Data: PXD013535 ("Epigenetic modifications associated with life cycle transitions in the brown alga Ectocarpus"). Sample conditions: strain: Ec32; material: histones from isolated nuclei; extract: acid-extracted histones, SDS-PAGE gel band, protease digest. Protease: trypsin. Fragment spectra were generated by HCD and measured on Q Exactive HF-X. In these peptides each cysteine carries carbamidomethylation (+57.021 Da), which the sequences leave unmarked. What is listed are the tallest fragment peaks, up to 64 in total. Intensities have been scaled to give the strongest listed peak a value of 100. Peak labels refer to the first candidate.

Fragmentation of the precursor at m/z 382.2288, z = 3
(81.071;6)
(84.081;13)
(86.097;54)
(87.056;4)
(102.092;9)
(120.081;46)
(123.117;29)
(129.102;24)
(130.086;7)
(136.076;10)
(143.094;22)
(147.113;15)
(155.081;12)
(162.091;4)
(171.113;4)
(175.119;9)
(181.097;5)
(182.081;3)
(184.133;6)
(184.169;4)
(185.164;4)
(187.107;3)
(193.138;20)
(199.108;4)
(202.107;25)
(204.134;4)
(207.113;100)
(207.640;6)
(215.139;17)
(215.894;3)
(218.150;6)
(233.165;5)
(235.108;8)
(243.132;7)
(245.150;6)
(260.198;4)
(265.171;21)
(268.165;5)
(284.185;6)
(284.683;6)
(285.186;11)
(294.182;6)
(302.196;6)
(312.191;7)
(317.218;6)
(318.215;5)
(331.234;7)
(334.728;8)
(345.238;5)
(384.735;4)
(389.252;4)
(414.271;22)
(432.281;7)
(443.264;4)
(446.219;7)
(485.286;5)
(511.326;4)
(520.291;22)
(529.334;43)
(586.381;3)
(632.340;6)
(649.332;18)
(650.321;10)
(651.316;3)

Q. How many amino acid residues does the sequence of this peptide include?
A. The peptide is 10 residues long.

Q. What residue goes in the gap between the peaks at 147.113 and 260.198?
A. Delta = 113.085; match: leucine or isoleucine (L/I) (residue mass 113.084).

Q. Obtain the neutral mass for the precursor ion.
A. It comes to 1143.665 Da, via (m/z − 1.00728) × 3.

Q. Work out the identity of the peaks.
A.
- y1 +K, 147.113
- y2 +I, 260.198
- y3 +G, 317.218
- y4 +P, 414.271
- y4^2, 207.640
- b3 +FLK, 389.252
- b5 +EN, 632.340
- y1-18, 129.102
- y1-17, 130.086
- a2, 233.165
- internal PGI, 268.165
- imm(K-17), 84.081
- imm(L/I), 86.097
- imm(N), 87.056
- imm(F), 120.081

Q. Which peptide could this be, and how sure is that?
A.
1. FLKENVPGIK, probability 0.99

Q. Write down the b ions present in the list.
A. b3 and b5.

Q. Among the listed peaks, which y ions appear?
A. y1, y2, y3 and y4.

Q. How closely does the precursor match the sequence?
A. -0.5 ppm, based on a calculated m/z of 382.2290.

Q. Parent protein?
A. Cysteine synthase 1 (Esi_0008_0180, D7G728), residues 206 to 215.